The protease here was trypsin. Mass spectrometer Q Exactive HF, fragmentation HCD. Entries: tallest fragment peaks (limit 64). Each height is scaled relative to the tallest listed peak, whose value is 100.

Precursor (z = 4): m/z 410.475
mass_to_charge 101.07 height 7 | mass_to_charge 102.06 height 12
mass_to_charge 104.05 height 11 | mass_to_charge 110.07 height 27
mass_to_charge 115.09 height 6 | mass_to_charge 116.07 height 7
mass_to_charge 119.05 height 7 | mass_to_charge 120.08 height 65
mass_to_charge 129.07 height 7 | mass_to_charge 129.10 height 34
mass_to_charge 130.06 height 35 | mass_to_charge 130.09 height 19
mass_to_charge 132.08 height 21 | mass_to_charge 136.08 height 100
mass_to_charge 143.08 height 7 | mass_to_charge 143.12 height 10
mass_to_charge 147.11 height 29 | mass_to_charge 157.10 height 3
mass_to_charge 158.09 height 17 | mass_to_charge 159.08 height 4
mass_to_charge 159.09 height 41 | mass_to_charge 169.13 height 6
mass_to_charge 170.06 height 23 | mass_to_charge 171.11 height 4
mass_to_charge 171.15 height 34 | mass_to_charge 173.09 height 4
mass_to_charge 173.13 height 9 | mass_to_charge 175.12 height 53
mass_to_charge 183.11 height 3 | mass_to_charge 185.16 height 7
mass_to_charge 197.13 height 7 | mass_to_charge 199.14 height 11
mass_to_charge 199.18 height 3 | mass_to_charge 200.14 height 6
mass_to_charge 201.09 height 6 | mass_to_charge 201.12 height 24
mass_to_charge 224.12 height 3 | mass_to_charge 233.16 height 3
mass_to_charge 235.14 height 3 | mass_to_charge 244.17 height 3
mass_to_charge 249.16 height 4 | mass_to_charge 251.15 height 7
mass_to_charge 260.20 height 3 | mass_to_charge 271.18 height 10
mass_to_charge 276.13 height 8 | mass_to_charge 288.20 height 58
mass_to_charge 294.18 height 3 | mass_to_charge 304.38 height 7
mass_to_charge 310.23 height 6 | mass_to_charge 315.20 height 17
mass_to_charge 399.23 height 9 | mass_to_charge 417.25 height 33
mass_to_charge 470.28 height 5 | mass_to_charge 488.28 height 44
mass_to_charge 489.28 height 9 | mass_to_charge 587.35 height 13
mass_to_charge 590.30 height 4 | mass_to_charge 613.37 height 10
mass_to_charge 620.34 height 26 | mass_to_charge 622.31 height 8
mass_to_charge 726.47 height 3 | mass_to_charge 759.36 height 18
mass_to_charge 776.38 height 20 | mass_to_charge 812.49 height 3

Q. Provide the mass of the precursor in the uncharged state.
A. Taking the proton mass 1.00728 off the m/z and then multiplying by 4 gives 1637.871 Da.

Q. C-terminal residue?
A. Arginine, written R.

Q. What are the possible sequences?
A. WTTHLHIYVAELR (0.99)

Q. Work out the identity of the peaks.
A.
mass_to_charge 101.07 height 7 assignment ? | mass_to_charge 102.06 height 12 assignment immonium E
mass_to_charge 104.05 height 11 assignment ? | mass_to_charge 110.07 height 27 assignment immonium H
mass_to_charge 115.09 height 6 assignment ? | mass_to_charge 116.07 height 7 assignment ?
mass_to_charge 119.05 height 7 assignment ? | mass_to_charge 120.08 height 65 assignment ?
mass_to_charge 129.07 height 7 assignment ? | mass_to_charge 129.10 height 34 assignment ?
mass_to_charge 130.06 height 35 assignment ? | mass_to_charge 130.09 height 19 assignment ?
mass_to_charge 132.08 height 21 assignment ? | mass_to_charge 136.08 height 100 assignment immonium Y
mass_to_charge 143.08 height 7 assignment ? | mass_to_charge 143.12 height 10 assignment internal VA-CO
mass_to_charge 147.11 height 29 assignment ? | mass_to_charge 157.10 height 3 assignment ?
mass_to_charge 158.09 height 17 assignment y1-NH3 | mass_to_charge 159.08 height 4 assignment ?
mass_to_charge 159.09 height 41 assignment immonium W | mass_to_charge 169.13 height 6 assignment ?
mass_to_charge 170.06 height 23 assignment ? | mass_to_charge 171.11 height 4 assignment internal VA
mass_to_charge 171.15 height 34 assignment ? | mass_to_charge 173.09 height 4 assignment internal AE-CO
mass_to_charge 173.13 height 9 assignment ? | mass_to_charge 175.12 height 53 assignment y1
mass_to_charge 183.11 height 3 assignment ? | mass_to_charge 185.16 height 7 assignment ?
mass_to_charge 197.13 height 7 assignment ? | mass_to_charge 199.14 height 11 assignment ?
mass_to_charge 199.18 height 3 assignment ? | mass_to_charge 200.14 height 6 assignment ?
mass_to_charge 201.09 height 6 assignment internal AE | mass_to_charge 201.12 height 24 assignment ?
mass_to_charge 224.12 height 3 assignment ? | mass_to_charge 233.16 height 3 assignment ?
mass_to_charge 235.14 height 3 assignment ? | mass_to_charge 244.17 height 3 assignment ?
mass_to_charge 249.16 height 4 assignment ? | mass_to_charge 251.15 height 7 assignment internal HL
mass_to_charge 260.20 height 3 assignment ? | mass_to_charge 271.18 height 10 assignment y2-NH3
mass_to_charge 276.13 height 8 assignment ? | mass_to_charge 288.20 height 58 assignment y2
mass_to_charge 294.18 height 3 assignment y5 2+ | mass_to_charge 304.38 height 7 assignment ?
mass_to_charge 310.23 height 6 assignment ? | mass_to_charge 315.20 height 17 assignment ?
mass_to_charge 399.23 height 9 assignment y3-H2O | mass_to_charge 417.25 height 33 assignment y3
mass_to_charge 470.28 height 5 assignment y4-H2O | mass_to_charge 488.28 height 44 assignment y4
mass_to_charge 489.28 height 9 assignment ? | mass_to_charge 587.35 height 13 assignment y5
mass_to_charge 590.30 height 4 assignment ? | mass_to_charge 613.37 height 10 assignment ?
mass_to_charge 620.34 height 26 assignment ? | mass_to_charge 622.31 height 8 assignment ?
mass_to_charge 726.47 height 3 assignment ? | mass_to_charge 759.36 height 18 assignment ?
mass_to_charge 776.38 height 20 assignment b6 | mass_to_charge 812.49 height 3 assignment ?

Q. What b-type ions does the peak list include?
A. b6.

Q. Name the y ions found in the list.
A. y1, y2, y3, y4 and y5.

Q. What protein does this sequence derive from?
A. Large ribosomal subunit protein uL22c (PCOR1329_LOCUS39004, A0ABN9THP0, Prorocentrum cordatum), residues 144 to 156.

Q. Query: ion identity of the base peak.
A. The ion immonium Y gives the peak at m/z 136.08; it corresponds to the immonium ion of tyrosine.